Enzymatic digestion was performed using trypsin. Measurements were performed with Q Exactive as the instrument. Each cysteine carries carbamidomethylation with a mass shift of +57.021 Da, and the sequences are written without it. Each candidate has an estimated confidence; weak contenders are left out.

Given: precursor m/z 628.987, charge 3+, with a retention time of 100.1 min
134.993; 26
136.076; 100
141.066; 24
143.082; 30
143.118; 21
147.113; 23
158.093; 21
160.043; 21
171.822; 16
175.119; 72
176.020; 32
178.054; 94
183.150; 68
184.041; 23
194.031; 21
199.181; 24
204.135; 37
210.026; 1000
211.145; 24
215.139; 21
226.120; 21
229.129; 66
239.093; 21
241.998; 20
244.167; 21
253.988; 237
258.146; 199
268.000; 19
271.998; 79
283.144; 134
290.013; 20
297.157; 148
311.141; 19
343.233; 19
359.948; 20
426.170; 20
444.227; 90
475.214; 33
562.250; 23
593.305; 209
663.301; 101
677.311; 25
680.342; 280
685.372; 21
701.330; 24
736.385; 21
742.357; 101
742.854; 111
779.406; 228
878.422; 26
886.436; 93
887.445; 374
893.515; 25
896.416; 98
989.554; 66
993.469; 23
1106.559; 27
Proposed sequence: FYDLNKDPIVSPYTGR, almost certain, 99%
Modified residues: none
Chemical formula: C87H129N21O26
Theoretical neutral mass: 1883.9418 Da
Explained intensity: 32%
Bond coverage: 8 of 15
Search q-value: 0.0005
Annotation:
mz,ion
175.12,y1
593.31,y5
297.16,y5++
680.34,y6
779.41,y7
989.55,y9
311.14,b2
426.17,b3
896.42,b7
993.47,b8
1106.56,b9
158.09,y1-NH3
663.30,y6-NH3
283.14,a2
136.08,Imm-Y